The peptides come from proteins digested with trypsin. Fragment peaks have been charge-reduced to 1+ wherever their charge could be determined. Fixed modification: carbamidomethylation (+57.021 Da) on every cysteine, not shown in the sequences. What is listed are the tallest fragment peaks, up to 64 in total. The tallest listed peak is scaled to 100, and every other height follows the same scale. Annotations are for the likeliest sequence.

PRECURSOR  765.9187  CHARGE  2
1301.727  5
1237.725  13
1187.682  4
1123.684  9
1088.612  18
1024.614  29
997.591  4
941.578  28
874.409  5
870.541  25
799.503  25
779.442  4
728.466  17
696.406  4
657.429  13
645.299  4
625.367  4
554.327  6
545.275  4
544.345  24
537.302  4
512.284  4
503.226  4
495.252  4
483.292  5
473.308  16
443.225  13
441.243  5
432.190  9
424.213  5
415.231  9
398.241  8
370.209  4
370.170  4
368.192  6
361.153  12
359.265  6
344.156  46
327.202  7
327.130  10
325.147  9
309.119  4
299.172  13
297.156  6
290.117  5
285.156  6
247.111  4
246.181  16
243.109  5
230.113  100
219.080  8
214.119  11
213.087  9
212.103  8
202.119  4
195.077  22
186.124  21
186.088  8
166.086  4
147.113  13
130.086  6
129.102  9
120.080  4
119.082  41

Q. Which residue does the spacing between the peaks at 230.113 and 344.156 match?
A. Observed 114.043, residue mass 114.043, matched to asparagine (N).

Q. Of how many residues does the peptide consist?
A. Residue count: 15.

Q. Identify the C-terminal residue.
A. K (lysine).

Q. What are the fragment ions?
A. 147.11 y1+; 246.18 y2+; 359.27 y3+; 473.31 y4+; 544.35 y5+; 657.43 y6+; 728.47 y7+; 799.50 y8+; 870.54 y9+; 941.58 y10+; 1088.61 y11+; 1187.68 y12+; 1301.73 y13+; 230.11 b2+; 344.16 b3+; 443.23 b4+; 874.41 b9+; 129.10 y1-H2O+; 130.09 y1-NH3+; 1024.61 y11-CH4SO+; 1123.68 y12-CH4SO+; 1237.73 y13-CH4SO+; 212.10 b2-H2O+; 213.09 b2-NH3+; 327.13 b3-NH3+; 202.12 a2+; 415.23 a4+; 186.09 internal AN; 186.12 internal NV-CO; 214.12 internal NV; 219.08 internal M(ox)A; 243.11 internal QN; 247.11 internal VM(ox); 285.16 internal AAAA; 290.12 internal M(ox)AA; 299.17 internal IAN; 327.20 internal NIV; 361.15 internal NVM(ox); 370.21 internal AIAN; 398.24 internal ANIV; 432.19 internal NVM(ox)A

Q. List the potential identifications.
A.
#1 TQNVM(ox)AAAAIANIVK - near certain

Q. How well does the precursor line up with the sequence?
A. The error is -0.5 ppm, given a calculated m/z of 765.9191.

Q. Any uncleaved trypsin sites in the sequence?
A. It has none.